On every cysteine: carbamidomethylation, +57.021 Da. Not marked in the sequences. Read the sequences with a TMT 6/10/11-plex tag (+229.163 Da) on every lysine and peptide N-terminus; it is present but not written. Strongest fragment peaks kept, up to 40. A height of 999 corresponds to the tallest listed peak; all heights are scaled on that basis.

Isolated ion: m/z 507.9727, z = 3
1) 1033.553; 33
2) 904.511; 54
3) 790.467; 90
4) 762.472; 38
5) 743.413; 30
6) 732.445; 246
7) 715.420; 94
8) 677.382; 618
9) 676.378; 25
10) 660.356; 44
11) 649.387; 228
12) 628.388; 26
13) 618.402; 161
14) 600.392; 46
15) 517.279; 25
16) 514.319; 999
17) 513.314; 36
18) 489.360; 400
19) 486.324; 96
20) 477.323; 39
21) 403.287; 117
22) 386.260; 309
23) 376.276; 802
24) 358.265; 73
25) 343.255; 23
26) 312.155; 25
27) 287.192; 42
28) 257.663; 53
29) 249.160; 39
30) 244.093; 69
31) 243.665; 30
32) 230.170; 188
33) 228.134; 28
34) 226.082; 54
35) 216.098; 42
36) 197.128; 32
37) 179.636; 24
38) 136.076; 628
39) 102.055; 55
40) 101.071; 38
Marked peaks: 376.276 -> y1 +K, 489.360 -> y2 +I, 618.402 -> y3 +E, 732.445 -> y4 +N, 287.192 -> b1 +G, 386.260 -> b2 +V, 514.319 -> b3 +Q, 677.382 -> b4 +Y, 790.467 -> b5 +L, 904.511 -> b6 +N, 1033.553 -> b7 +E, 600.392 -> y3-H2O, 715.420 -> y4-NH3, 660.356 -> b4-NH3, 358.265 -> a2, 486.324 -> a3, 649.387 -> a4, 762.472 -> a5, 216.098 -> NE-CO internal, 226.082 -> NE-H2O internal, 228.134 -> VQ internal, 244.093 -> NE internal, 101.071 -> Imm-Q, 102.055 -> Imm-E, 136.076 -> Imm-Y, 230.170 -> tag ion
Assignment: GVQYLNEIK
Reliability: very strong, 99%
Error: -0.4 ppm
Intensity explained: 91%
Bonds covered: 8 of 8
Residues the ladder does not order: none

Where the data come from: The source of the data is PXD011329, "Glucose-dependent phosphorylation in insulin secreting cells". The sample was sourced from Rattus norvegicus. Sample conditions: strain: INS-1E; material: cell lysate; medium: Krebs-Ringer bicarbonate HEPES buffer; multiplexed conditions: high glucose 16.7 mM and low glucose 2.5 mM at 5, 30 and 60 min. The proteins had been digested by trypsin. Tandem mass spectra were obtained on LTQ Orbitrap Elite.